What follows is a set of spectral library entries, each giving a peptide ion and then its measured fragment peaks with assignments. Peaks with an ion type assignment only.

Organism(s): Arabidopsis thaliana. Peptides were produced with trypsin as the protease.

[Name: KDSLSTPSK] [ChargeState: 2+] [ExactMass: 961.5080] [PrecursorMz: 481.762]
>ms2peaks
834.42(100) "y8";
473.25(73) "p-17^2";
719.40(40) "y7";
472.76(39) "p-18^2";
816.41(24) "b8";
244.13(17) "b2";
147.11(15) "y1";
798.41(13) "b8-18";
226.12(11) "b2-18";
519.28(9) "y5";
227.10(6) "b2-17";
632.36(5) "y6";
701.39(5) "y7-18";
199.11(4) "int TP";
408.71(4) "b8^2";
314.14(2) "b3-17";
234.15(2) "y2";
400.20(2) "b8-17^2";
417.71(2) "y8^2";
185.09(2) "int PS";
360.20(2) "y7^2";
444.25(2) "b4";
316.15(1) "int DSL";
501.27(1) "y5-18"
Reliability: very strong, 98%

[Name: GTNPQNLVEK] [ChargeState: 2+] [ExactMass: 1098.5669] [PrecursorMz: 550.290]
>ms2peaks
827.46(100) "y7";
414.23(64) "y7^2";
602.35(20) "y5";
141.07(16) "b2-18";
941.50(14) "y8";
258.14(14) "y2-18";
730.41(12) "y6";
453.24(12) "int PQNL";
276.15(11) "y2";
340.16(11) "int NPQ";
552.31(10) "int PQNLV";
147.11(10) "y1";
255.11(9) "b3-18";
226.12(8) "int PQ";
713.38(8) "y6-17";
375.22(7) "y3";
488.31(7) "y4";
159.08(5) "b2";
198.09(3) "int TN-18";
405.72(3) "y7-17^2";
216.10(3) "int TN";
541.78(2) "p-17^2";
471.26(2) "y8^2";
228.13(2) "int NL";
681.36(2) "int PQNLVE";
541.28(2) "p-18^2";
273.12(1) "b3"
Reliability: very strong, 99%